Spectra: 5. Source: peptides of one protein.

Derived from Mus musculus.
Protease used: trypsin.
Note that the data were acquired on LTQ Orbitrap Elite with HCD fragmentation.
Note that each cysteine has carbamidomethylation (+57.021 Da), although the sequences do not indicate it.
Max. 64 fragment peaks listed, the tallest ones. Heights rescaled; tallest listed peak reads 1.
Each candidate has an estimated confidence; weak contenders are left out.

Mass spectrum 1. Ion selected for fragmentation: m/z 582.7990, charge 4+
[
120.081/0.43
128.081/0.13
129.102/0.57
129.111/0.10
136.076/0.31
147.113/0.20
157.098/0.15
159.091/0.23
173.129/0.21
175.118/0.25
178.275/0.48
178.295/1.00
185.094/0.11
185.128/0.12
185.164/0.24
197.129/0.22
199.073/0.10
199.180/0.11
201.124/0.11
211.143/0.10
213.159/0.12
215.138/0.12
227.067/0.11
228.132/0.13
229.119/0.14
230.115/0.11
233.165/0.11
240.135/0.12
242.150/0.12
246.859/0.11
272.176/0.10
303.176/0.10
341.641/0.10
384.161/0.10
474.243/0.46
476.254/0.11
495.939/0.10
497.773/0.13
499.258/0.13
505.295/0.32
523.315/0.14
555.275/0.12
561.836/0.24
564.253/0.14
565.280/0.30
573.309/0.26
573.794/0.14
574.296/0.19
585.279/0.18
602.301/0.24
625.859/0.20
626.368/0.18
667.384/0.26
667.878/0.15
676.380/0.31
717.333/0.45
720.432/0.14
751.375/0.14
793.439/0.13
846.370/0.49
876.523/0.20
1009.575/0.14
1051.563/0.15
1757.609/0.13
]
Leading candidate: FHEKVIAALLQTMEDQGNQR (high, 99%)
Ions assigned: 175.118 -> y1 | 303.176 -> y2 | 474.243 -> y4 | 602.301 -> y5 | 717.333 -> y6 | 846.370 -> y7 | 1009.575 -> b9 | 505.295 -> b9++ | 561.836 -> b10++ | 625.859 -> b11++ | 676.380 -> b12++ | 585.279 -> y5-NH3 | 667.384 -> b12-H2O++ | 667.878 -> b12-NH3++ | 120.081 -> immonium F

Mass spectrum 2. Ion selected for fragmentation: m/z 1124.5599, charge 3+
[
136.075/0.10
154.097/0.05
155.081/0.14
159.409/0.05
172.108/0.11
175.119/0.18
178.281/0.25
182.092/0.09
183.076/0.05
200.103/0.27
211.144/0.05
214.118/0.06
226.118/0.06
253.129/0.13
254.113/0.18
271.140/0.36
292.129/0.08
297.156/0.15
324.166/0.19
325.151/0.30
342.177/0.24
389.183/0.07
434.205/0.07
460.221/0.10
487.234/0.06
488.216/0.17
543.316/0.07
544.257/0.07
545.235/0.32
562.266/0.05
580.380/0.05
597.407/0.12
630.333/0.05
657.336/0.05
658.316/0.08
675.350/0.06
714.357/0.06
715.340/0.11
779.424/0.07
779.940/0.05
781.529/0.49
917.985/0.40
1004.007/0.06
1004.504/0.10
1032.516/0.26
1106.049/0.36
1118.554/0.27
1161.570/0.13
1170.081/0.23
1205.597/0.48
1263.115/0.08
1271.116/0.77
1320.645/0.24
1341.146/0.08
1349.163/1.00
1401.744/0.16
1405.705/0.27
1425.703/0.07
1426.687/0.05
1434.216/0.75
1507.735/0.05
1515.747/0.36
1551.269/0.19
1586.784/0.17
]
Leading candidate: QAAAYGLGVMAQFGGDNYRPFCTDALPLLVR (high, 99%)
Ions assigned: 175.119 -> y1 | 597.407 -> y5 | 781.529 -> y7 | 1401.744 -> y12 | 779.424 -> y13++ | 917.985 -> y15++ | 1004.007 -> y17++ | 1032.516 -> y18++ | 1106.049 -> y19++ | 1170.081 -> y20++ | 1205.597 -> y21++ | 1271.116 -> y22++ | 1320.645 -> y23++ | 1349.163 -> y24++ | 1405.705 -> y25++ | 1434.216 -> y26++ | 1515.747 -> y27++ | 1551.269 -> y28++ | 1586.784 -> y29++ | 200.103 -> b2 | 271.140 -> b3 | 342.177 -> b4 | 562.266 -> b6 | 675.350 -> b7 | 1161.570 -> b12 | 580.380 -> y5-NH3 | 1425.703 -> y26-NH3++ | 182.092 -> b2-H2O | 183.076 -> b2-NH3 | 253.129 -> b3-H2O | 254.113 -> b3-NH3 | 324.166 -> b4-H2O | 325.151 -> b4-NH3 | 487.234 -> b5-H2O | 488.216 -> b5-NH3 | 545.235 -> b6-NH3 | 657.336 -> b7-H2O | 658.316 -> b7-NH3 | 714.357 -> b8-H2O | 715.340 -> b8-NH3 | 172.108 -> a2 | 1118.554 -> precursor-H2O+++ | 211.144 -> internal LP | 214.118 -> internal AAA | 292.129 -> internal AYG | 136.075 -> immonium Y | 1004.504 -> y17++ M+1

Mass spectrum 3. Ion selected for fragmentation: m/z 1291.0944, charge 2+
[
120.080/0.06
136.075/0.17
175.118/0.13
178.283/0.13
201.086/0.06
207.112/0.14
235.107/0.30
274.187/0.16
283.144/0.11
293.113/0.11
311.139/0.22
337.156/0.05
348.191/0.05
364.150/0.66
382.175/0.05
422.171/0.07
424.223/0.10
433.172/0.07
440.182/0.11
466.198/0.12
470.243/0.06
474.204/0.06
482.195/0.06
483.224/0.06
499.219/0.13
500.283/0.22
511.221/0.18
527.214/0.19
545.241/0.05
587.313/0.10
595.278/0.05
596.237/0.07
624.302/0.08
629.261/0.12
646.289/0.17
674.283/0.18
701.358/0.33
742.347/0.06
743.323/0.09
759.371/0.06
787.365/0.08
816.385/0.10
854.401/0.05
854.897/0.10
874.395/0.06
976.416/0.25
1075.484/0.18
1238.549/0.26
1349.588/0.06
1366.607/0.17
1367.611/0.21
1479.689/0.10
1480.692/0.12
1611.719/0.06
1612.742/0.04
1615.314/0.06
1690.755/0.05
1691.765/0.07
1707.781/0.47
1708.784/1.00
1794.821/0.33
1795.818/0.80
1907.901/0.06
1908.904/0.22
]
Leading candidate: YAEYFISPMLQYVCDNSPEVR (high, 99%)
Ions assigned: 175.118 -> y1 | 274.187 -> y2 | 500.283 -> y4 | 587.313 -> y5 | 701.358 -> y6 | 816.385 -> y7 | 976.416 -> y8 | 1075.484 -> y9 | 1238.549 -> y10 | 1366.607 -> y11 | 1479.689 -> y12 | 1707.781 -> y14 | 854.401 -> y14++ | 1794.821 -> y15 | 1907.901 -> y16 | 235.107 -> b2 | 364.150 -> b3 | 527.214 -> b4 | 674.283 -> b5 | 787.365 -> b6 | 874.395 -> b7 | 1349.588 -> y11-NH3 | 1690.755 -> y14-NH3 | 207.112 -> a2 | 499.219 -> a4 | 646.289 -> a5 | 759.371 -> a6 | 201.086 -> internal AE | 283.144 -> internal YF-CO | 293.113 -> internal EY | 311.139 -> internal YF | 348.191 -> internal FIS | 422.171 -> internal EYF-H2O | 424.223 -> internal YFI | 440.182 -> internal EYF | 470.243 -> internal PMLQ | 511.221 -> internal AEYF | 120.080 -> immonium F | 136.075 -> immonium Y | 1367.611 -> y11 M+1 | 1480.692 -> y12 M+1 | 1691.765 -> y14-NH3 M+1

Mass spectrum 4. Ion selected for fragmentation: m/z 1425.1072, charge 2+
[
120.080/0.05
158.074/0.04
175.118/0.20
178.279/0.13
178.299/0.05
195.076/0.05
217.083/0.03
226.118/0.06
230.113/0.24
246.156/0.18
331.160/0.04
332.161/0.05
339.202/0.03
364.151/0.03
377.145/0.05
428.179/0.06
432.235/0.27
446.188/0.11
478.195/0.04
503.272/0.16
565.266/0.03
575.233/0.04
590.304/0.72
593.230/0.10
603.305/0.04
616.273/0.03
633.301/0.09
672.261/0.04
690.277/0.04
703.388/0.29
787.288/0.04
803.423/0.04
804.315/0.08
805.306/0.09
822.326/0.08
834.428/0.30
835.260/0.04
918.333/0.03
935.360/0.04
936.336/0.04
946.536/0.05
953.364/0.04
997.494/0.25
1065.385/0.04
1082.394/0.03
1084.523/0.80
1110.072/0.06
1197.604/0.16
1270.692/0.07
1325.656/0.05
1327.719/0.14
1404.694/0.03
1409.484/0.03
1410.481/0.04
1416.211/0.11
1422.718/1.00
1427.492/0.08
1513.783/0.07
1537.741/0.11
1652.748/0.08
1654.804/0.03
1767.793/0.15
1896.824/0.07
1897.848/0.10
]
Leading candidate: TQTDFNDMEDDDPQISYMISAWAR (high, 99%)
Ions assigned: 175.118 -> y1 | 246.156 -> y2 | 432.235 -> y3 | 503.272 -> y4 | 590.304 -> y5 | 703.388 -> y6 | 834.428 -> y7 | 997.494 -> y8 | 1084.523 -> y9 | 1197.604 -> y10 | 1325.656 -> y11 | 1422.718 -> y12 | 1537.741 -> y13 | 1767.793 -> y15 | 1896.824 -> y16 | 230.113 -> b2 | 331.160 -> b3 | 446.188 -> b4 | 822.326 -> b7 | 953.364 -> b8 | 1427.492 -> b12 | 1404.694 -> y12-H2O | 428.179 -> b4-H2O | 690.277 -> b6-NH3 | 804.315 -> b7-H2O | 805.306 -> b7-NH3 | 935.360 -> b8-H2O | 936.336 -> b8-NH3 | 1065.385 -> b9-NH3 | 1409.484 -> b12-H2O | 217.083 -> internal TD | 226.118 -> internal PQ | 332.161 -> internal MIS | 339.202 -> internal PQI | 364.151 -> internal TDF | 377.145 -> internal DFN | 478.195 -> internal TDFN | 120.080 -> immonium F | 1410.481 -> b12-H2O M+1

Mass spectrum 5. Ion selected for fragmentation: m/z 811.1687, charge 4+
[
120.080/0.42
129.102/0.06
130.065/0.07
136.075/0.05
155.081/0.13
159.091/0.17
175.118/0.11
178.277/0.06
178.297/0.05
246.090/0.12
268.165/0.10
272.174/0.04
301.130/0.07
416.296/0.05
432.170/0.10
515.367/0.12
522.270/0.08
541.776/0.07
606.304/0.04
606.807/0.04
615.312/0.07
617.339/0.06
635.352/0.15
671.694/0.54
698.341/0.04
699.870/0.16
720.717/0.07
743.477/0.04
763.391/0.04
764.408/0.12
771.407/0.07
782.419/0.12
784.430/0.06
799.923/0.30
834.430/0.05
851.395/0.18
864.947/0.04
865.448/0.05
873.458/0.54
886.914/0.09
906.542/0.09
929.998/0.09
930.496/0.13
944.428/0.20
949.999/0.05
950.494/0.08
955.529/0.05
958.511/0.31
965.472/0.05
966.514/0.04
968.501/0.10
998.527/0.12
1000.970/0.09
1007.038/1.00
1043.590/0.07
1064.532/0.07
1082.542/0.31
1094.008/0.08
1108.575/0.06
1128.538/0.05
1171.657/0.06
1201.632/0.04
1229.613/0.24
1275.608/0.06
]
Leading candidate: EAALHIFWNFPGIFGNQQQHYLDVIKR (high, 99%)
Ions assigned: 175.118 -> y1 | 416.296 -> y3 | 515.367 -> y4 | 743.477 -> y6 | 906.542 -> y7 | 1043.590 -> y8 | 1171.657 -> y9 | 771.407 -> y12++ | 799.923 -> y13++ | 873.458 -> y14++ | 929.998 -> y15++ | 958.511 -> y16++ | 1007.038 -> y17++ | 671.694 -> y17+++ | 720.717 -> y18+++ | 522.270 -> b5 | 635.352 -> b6 | 782.419 -> b7 | 968.501 -> b8 | 1082.542 -> b9 | 541.776 -> b9++ | 1229.613 -> b10 | 615.312 -> b10++ | 864.947 -> y14-NH3++ | 949.999 -> y16-NH3++ | 998.527 -> y17-NH3++ | 617.339 -> b6-H2O | 764.408 -> b7-H2O | 950.494 -> b8-H2O | 1064.532 -> b9-H2O | 606.304 -> b10-H2O++ | 155.081 -> internal PG | 268.165 -> internal PGI | 301.130 -> internal WN | 120.080 -> immonium F | 136.075 -> immonium Y | 159.091 -> immonium W | 606.807 -> b10-H2O++ M+1 | 865.448 -> y14-NH3++ M+1 | 930.496 -> y15++ M+1

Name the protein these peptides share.
Importin-5 (Ipo5, Q8BKC5).

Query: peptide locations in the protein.
EAALHIFWNFPGIFGNQQQHYLDVIKR (149-175), FHEKVIAALLQTMEDQGNQR (438-457), TQTDFNDMEDDDPQISYMISAWAR (587-610), YAEYFISPMLQYVCDNSPEVR (902-922), QAAAYGLGVMAQFGGDNYRPFCTDALPLLVR (923-953).

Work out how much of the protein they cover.
11%, that is 123 of 1097 residues.